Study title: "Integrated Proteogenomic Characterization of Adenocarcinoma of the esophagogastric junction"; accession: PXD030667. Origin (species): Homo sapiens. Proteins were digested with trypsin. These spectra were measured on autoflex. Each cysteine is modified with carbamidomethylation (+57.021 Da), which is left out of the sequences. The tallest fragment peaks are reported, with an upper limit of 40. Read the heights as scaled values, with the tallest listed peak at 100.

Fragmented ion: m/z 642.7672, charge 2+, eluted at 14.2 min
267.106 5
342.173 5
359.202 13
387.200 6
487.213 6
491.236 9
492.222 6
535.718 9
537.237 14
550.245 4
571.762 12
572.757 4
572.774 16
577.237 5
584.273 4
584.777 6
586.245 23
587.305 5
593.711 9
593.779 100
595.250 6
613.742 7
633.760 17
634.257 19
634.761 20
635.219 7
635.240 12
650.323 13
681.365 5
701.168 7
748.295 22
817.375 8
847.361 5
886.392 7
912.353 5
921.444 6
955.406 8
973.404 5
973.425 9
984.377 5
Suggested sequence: EHNGVPPS(+79.97)PDR (high, 90%)
Mods: phosphorylation on S8
Monoisotopic mass: 1283.5296 Da
Precursor error: -7.6 ppm
Explained intensity: 49%
Taxon: Homo sapiens
Precursor neutral mass: 1283.520 Da
Stretches of unproven order: E1-H2, N3-G4, P6-S8, P9-R11
Fragment assignments: 267.106: b2, 387.200: y3, 537.237: b5, 593.779: parent-H3PO4 2+, 633.760: parent-H2O 2+, 634.257: parent-NH3 2+, 634.761: parent-NH3 2+ isotope, 650.323: y6-H3PO4, 748.295: y6, 847.361: y7